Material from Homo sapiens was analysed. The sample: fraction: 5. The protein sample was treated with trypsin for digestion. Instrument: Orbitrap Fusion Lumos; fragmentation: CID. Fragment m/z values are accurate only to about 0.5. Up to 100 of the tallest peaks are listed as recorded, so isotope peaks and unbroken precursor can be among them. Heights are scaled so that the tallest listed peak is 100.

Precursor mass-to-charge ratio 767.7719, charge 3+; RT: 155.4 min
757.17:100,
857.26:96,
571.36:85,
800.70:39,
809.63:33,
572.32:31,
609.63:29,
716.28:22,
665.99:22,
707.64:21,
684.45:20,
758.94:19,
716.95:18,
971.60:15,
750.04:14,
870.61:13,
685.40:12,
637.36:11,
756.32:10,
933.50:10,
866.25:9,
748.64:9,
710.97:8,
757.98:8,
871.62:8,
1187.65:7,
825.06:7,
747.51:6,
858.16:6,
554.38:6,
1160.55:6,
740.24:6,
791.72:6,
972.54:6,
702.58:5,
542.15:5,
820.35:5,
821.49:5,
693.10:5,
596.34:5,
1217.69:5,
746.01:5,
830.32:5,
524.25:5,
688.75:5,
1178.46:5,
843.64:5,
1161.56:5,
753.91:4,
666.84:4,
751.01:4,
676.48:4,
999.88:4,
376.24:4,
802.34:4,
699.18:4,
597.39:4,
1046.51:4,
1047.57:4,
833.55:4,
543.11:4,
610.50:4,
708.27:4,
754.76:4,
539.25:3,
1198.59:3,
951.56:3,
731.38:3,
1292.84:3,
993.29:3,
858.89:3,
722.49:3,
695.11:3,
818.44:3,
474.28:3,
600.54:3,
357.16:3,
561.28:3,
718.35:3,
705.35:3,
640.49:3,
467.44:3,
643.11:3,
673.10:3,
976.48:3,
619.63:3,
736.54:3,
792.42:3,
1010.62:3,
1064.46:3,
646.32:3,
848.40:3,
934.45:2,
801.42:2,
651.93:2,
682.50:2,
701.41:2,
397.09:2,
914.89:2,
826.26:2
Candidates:
  (+229.16)-ALN(+0.98)AGYILNGLTVSIPGLER	90%
Modifications: a TMT 6/10/11-plex tag on the N-terminus and deamidation on N3; Elemental formula: C101[13C]4H174N25[15N]O31; Precursor mass error: -0.2 ppm; Share of listed intensity explained: 60%; Protein: Coatomer subunit gamma-1 (COPG1, Q9Y678); Location: 541-560; Organism: Homo sapiens; Neutral mass: 2300.294 Da; Residues the ladder does not order: A1-I7, L8-G10, V13-S14, G17-R20
Peaks accounted for: 474.28 -> y4; 571.36 -> y5; 572.32 -> y5+i; 609.63 -> b10(2+); 665.99 -> b11(2+); 684.45 -> y6; 707.64 -> b12-18(2+); 716.28 -> b12(2+); 757.17 -> b13-18(2+); 800.70 -> b14-18(2+); 809.63 -> b14(2+); 857.26 -> b15-18(2+); 866.25 -> b15(2+); 870.61 -> y8; 871.62 -> y8+i; 933.50 -> b7; 934.45 -> b7+i; 971.60 -> y9; 972.54 -> y9+i; 1217.69 -> b10